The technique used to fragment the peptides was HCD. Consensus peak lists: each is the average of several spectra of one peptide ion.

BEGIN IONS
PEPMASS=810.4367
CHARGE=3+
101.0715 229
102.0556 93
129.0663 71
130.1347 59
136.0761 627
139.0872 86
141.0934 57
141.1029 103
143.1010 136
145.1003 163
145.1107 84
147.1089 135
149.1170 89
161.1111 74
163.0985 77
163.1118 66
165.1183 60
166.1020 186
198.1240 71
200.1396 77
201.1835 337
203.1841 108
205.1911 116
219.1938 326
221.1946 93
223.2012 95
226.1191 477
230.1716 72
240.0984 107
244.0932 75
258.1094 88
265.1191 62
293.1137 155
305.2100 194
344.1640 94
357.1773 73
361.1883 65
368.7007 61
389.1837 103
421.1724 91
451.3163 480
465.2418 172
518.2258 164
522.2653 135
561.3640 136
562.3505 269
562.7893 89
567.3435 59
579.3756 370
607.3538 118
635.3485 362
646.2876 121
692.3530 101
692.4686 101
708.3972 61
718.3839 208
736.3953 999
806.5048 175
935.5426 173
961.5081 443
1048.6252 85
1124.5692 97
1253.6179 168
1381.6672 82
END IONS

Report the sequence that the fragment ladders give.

The precursor m/z of 810.4367 at charge 3+ translates to a neutral mass of 2428.288 Da.

From the C-terminus, the y series, with water plus one proton (19.018) as its origin:
y1 451.3163: +432.2985 = K(+304.21)
y2 579.3756: +128.0593 = Q
y3 692.4686: +113.0930 = L/I
y4 806.5048: +114.0362 = N
y5 935.5426: +129.0378 = E
y6 1048.6252: +113.0826 = L/I
Difference between MH+ and the last y ion: 1380.67 = residues left unassigned

The b ions, taken from the N-terminus, build up from a proton (1.007):
b ion 465.2418: +464.2345 = maybe C + G, after taking off the terminal +304.21; order not shown
b ion 522.2653: +57.0235 = G
b ion 635.3485: +113.0832 = L/I
b ion 736.3953: +101.0468 = T
b ion 961.5081: +225.1128 = maybe P + Q; order not shown
b ion 1124.5692: +163.0611 = Y
b ion 1253.6179: +129.0487 = E
b ion 1381.6672: +128.0493 = Q

These steps get as far as [gap 464.2345]GLT[gap 225.1128]YEQLENLQK[+304.2054], leaving the gaps open. L = Leu or Ile.

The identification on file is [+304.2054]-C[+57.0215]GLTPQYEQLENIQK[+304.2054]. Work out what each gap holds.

464.2345 = [+304.2054]-C[+57.0215] (calculated 464.236)
225.1128 = PQ (calculated 225.111)
The whole peptide comes to 2428.288 Da, against 2428.288 measured.

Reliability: very strong, 99%
Annotated peaks: 736.3953 (b(4)) | 136.0761 (imm(Y)) | 451.3163 (y(1)) | 226.1191 (int PQ) | 961.5081 (b(6)) | 579.3756 (y(2)) | 635.3485 (b(3)) | 562.3505 (y(2)-NH3) | 101.0715 (imm(Q)) | 718.3839 (b(4)-H2O) | 305.2100 (whole tag) | 806.5048 (y(4)) | 935.5426 (y(5)) | 465.2418 (b(1)) | 1253.6179 (b(8)) | 518.2258 (int PQYE) | 293.1137 (int YE) | 561.3640 (y(2)-H2O) | 522.2653 (b(2)) | 646.2876 (int PQYEQ) | 607.3538 (a(3)) | 240.0984 (int EQ-H2O) | 389.1837 (int PQY) | 692.4686 (y(3)) | 1124.5692 (b(7)) | 102.0556 (imm(E)) | 421.1724 (int QYE) | 258.1094 (int EQ) | 1048.6252 (y(6)) | 1381.6672 (b(9)) | 244.0932 (int EN) | 357.1773 (int LEN) | 198.1240 (int PQ-CO) | 265.1191 (int YE-CO) | 708.3972 (a(4))